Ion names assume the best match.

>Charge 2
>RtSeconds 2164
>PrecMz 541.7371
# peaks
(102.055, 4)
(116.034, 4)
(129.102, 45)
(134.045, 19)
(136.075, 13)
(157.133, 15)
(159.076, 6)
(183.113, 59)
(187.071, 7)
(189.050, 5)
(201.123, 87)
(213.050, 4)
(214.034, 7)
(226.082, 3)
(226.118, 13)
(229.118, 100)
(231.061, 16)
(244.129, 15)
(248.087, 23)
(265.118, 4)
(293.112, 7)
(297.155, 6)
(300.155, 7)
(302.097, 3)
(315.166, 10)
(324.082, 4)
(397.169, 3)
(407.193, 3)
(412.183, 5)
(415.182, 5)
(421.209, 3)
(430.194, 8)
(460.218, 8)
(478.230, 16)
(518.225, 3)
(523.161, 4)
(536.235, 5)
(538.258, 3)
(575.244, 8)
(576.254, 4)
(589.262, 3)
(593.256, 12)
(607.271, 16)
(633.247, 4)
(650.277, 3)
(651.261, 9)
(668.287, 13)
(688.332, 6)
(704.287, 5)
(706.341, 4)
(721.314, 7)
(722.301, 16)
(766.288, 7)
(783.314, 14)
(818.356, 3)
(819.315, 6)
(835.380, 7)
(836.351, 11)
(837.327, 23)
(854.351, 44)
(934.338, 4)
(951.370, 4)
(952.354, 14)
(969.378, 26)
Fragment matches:
102.06  immonium E
116.03  y1-H2O
134.05  y1
136.08  immonium Y
159.08  internal DA-CO
187.07  internal DA
201.12  a2
229.12  b2
231.06  y2-NH3
244.13  internal DK
248.09  y2
265.12  internal YE-CO
293.11  internal YE
300.16  b3
302.10  internal DAD
315.17  internal ADK
397.17  b4-H2O
407.19  internal DKY
415.18  b4
421.21  internal KYE
430.19  internal DADK
478.23  internal ADKY
523.16  y4-NH3
536.24  internal DKYE
650.28  y5-H2O
651.26  y5-NH3
668.29  y5
688.33  b6-H2O
706.34  b6
766.29  y6-NH3
783.31  y6
818.36  b7-NH3
835.38  b7
837.33  y7-NH3
854.35  y7
951.37  y8-H2O
952.35  y8-NH3
969.38  y8
Candidates:
  LDADKYEND 0.99
Mods: none
Formula: C45H67N11O20
Mass error: +3.0 ppm
Share of listed intensity explained: 66%
Protein match: Acireductone dioxygenase (ADI1, Q9BV57)
Precursor neutral mass: 1081.460 Da
Residues whose order the peaks leave open: K5-Y6

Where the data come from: Sample from Homo sapiens. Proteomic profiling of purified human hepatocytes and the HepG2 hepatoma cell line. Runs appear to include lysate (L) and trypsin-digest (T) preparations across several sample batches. The sample: method: Q Exactive, LC-MS/MS. These are HCD spectra.